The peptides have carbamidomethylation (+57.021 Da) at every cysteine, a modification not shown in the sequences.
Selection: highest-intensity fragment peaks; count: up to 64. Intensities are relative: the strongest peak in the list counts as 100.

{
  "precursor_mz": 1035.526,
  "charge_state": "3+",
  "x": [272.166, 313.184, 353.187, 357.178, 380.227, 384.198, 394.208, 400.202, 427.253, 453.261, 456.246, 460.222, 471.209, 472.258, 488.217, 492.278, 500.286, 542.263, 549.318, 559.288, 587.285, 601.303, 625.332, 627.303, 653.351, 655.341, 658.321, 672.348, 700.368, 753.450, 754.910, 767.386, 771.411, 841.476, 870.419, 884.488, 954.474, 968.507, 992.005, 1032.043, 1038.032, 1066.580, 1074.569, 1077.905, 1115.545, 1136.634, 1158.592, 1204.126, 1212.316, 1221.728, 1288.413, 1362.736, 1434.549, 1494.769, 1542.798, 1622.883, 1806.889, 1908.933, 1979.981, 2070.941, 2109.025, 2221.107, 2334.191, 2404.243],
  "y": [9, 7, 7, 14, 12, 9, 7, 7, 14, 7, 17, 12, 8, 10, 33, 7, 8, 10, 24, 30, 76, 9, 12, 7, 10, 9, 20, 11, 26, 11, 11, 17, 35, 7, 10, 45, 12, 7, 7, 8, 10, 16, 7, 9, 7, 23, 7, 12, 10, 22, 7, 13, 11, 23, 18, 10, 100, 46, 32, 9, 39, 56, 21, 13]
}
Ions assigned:
  653.351 y6
  767.386 y7 +N
  384.198 y7^2
  1066.580 y10 +VSL
  1806.889 y17
  954.474 y18^2 +T
  2221.107 y21 +LEA
  2334.191 y22 +L
  488.217 b5
  587.285 b6 +V
  700.368 b7 +I
  771.411 b8 +A
  884.488 b9 +L
  1158.592 y22-H2O^2
  460.222 a5
  559.288 a6
  357.178 int GVEA
  427.253 int ALLE
Putative peptide: MGVEAVIALLEATPDTPACVVSLNGNHAVR, good, 90%
PTMs: only the fixed ones; Calculated monoisotopic mass: 3103.5794 Da; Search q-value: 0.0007; Observed mass: 3103.556 Da

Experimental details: In terms of species, the sample is from Homo sapiens. Conditions of this sample: strain: Caco-2; material: cells. Protein cleavage by trypsin. Analysis was carried out on Q Exactive. The peak lists were processed by MaxQuant, which moves fragments of known charge to their 1+ m/z.